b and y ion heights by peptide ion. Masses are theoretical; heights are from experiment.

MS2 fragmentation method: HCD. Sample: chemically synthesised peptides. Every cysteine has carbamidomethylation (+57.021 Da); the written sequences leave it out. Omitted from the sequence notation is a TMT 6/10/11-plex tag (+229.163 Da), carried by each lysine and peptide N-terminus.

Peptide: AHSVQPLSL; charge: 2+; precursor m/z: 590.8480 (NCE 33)
132.102[0.02] = y1
219.134[0.09] = y2
301.207[0.03] = b1
312.687[0.05] = b4++
332.218[0.02] = y3
376.716[1.00] = b5++
425.243[0.23] = b6++
429.271[0.22] = y4
438.266[0.06] = b2
481.785[0.07] = b7++
525.298[0.13] = b3
624.367[0.23] = b4
752.425[0.48] = b5
962.562[0.01] = b7

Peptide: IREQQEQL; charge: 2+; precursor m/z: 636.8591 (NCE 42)
132.102[0.17] = y1
260.160[0.07] = y2
343.254[0.30] = b1
378.732[0.30] = b4++
442.761[0.34] = b5++
499.355[0.07] = b2
507.283[1.00] = b6++
571.312[0.35] = b7++
756.457[0.20] = b4
884.515[0.16] = b5
930.464[0.10] = y7
1013.558[0.23] = b6

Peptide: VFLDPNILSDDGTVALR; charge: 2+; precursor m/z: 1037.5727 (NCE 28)
175.119[0.07] = y1
288.203[0.02] = y2
329.239[0.22] = b1
359.240[0.02] = y3
476.307[0.13] = b2
589.391[0.12] = b3
616.378[0.31] = y6
685.867[0.01] = y13++
704.418[1.00] = b4
731.405[0.14] = y7
801.471[0.01] = b5
846.432[0.02] = y8
915.514[0.03] = b6
933.464[0.03] = y9
1046.548[0.04] = y10
1141.682[0.03] = b8
1343.741[0.05] = b10
1370.727[0.56] = y13
1458.768[0.09] = b11
1485.754[0.05] = y14
1598.838[0.02] = y15
1745.907[0.03] = y16

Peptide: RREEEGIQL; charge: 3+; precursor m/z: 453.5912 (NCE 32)
132.102[0.22] = y1
260.160[0.02] = y2
271.690[0.05] = b2++
336.211[0.02] = b3++
400.732[0.05] = b4++
465.254[0.09] = b5++
493.764[1.00] = b6++
550.307[0.79] = b7++
614.336[0.42] = b8++
986.522[0.01] = b6

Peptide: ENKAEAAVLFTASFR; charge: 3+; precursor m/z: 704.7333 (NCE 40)
175.119[0.66] = y1
322.187[0.08] = y2
359.213[0.30] = b1
409.219[0.08] = y3
415.760[0.13] = b3++
451.279[0.17] = b4++
473.256[0.15] = b2
480.257[0.12] = y4
515.800[0.65] = b5++
551.319[0.63] = b6++
581.304[0.21] = y5
586.837[1.00] = b7++
636.372[0.69] = b8++
692.914[0.32] = b9++
728.373[0.29] = y6
766.448[0.04] = b10++
816.972[0.02] = b11++
830.514[0.04] = b3
841.457[0.28] = y7
877.494[0.06] = y14++
940.525[0.17] = y8
969.540[0.13] = b14++
1011.562[0.16] = y9
1030.593[0.04] = b5
1082.599[0.22] = y10
1101.630[0.05] = b6
1172.668[0.07] = b7
1211.642[0.10] = y11
1271.736[0.04] = b8
1282.679[0.09] = y12

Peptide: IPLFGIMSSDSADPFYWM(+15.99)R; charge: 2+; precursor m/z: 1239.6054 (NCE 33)
175.119[0.08] = y1
322.154[0.01] = y2
343.254[1.00] = b1
440.307[0.05] = b2
508.234[0.03] = y3
553.391[0.14] = b3
671.297[0.01] = y4
700.460[0.12] = b4
757.481[0.11] = b5
870.565[0.12] = b6
915.418[0.50] = y6
1001.606[0.07] = b7
1030.445[0.01] = y7
1068.482[0.03] = y18++
1088.638[0.04] = b8
1175.670[0.01] = b9
1188.514[0.05] = y9
1290.697[0.09] = b10
1377.729[0.01] = b11
1390.573[0.01] = y11
1448.766[0.03] = b12
1477.605[0.03] = y12
1563.793[0.34] = b13
1608.646[0.04] = y13
1778.751[0.01] = y15

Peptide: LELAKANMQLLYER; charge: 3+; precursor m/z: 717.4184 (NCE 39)
175.119[0.88] = y1
304.162[0.09] = y2
343.254[0.45] = b1
467.225[0.14] = y3
472.297[0.51] = b2
507.342[0.37] = b5++
542.860[0.22] = b6++
580.309[0.11] = y4
585.381[0.23] = b3
599.882[0.56] = b7++
656.418[0.21] = b4
665.402[0.38] = b8++
693.393[0.14] = y5
729.431[1.00] = b9++
747.919[0.07] = y10++
783.437[0.13] = y11++
785.973[0.63] = b10++
821.452[0.10] = y6
839.979[0.21] = y12++
842.515[0.27] = b11++
904.501[0.26] = y13++
924.047[0.05] = b12++
988.568[0.19] = b13++
1066.535[0.12] = y8
1137.572[0.14] = y9

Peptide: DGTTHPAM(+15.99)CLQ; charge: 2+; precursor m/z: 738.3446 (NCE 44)
147.076[0.18] = y1
260.160[0.09] = y2
345.197[0.22] = b1
371.190[0.67] = b5++
402.219[0.13] = b2
419.716[0.13] = b6++
455.235[0.30] = b7++
503.266[0.52] = b3
528.753[0.05] = b8++
604.314[1.00] = b4
741.373[0.47] = b5
909.463[0.02] = b7

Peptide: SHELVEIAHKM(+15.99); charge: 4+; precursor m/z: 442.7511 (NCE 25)
227.634[0.34] = b2++
292.156[0.81] = b3++
317.202[0.03] = b1
330.689[0.12] = y3++
348.698[0.50] = b4++
358.206[0.03] = y7+++
366.207[0.16] = y4++
398.232[0.09] = b5++
415.898[0.09] = b9+++
422.749[0.53] = y5++
454.261[0.62] = b2
462.753[0.22] = b6++
487.271[0.56] = y6++
519.295[0.09] = b7++
523.311[0.12] = y2
534.984[0.03] = b10+++
536.805[1.00] = y7++
554.814[0.03] = b8++
583.304[0.25] = b3
593.347[0.66] = y8++
657.868[0.19] = y9++
660.370[0.06] = y3
731.407[0.06] = y4